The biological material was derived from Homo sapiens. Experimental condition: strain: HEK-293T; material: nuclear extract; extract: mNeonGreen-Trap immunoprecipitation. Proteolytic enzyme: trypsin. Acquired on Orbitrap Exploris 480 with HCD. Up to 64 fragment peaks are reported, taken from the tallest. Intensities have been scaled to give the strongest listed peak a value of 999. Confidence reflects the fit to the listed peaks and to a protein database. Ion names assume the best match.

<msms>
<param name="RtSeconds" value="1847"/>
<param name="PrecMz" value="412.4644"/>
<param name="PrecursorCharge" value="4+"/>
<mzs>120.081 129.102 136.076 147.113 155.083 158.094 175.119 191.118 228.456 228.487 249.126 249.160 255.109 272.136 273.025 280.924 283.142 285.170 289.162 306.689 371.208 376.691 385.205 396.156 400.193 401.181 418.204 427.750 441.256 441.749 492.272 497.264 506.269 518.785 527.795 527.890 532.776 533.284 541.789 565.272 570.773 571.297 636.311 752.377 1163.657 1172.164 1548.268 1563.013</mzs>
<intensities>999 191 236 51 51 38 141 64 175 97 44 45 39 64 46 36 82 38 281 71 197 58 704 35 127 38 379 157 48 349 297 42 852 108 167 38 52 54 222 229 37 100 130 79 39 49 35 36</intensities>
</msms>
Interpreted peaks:
120.08: imm(F)
158.09: y1-NH3
175.12: y1
272.14: y2-NH3
283.14: y4++
285.17: b4++
289.16: y2
376.69: b6-NH3++
385.21: b6++
400.19: y3-H2O
401.18: y3-NH3
418.20: y3
441.75: b7++
497.26: b8-H2O++
506.27: b8++
541.79: b9++
565.27: y4
636.31: y5
752.38: b6-NH3
Proposed sequence: RRQQAELEAFENR (prob. 99%)
Calculated mass: 1645.8285 Da | Mass error: +0.0 ppm | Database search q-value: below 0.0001 | Protein: NF-X1-type zinc finger protein NFXL1 (NFXL1, Q6ZNB6) | Protein positions: 851-863 | Protein's organism: Homo sapiens | Neutral mass: 1645.828 Da | Stretches of unproven order: R1-Q4, A5-E6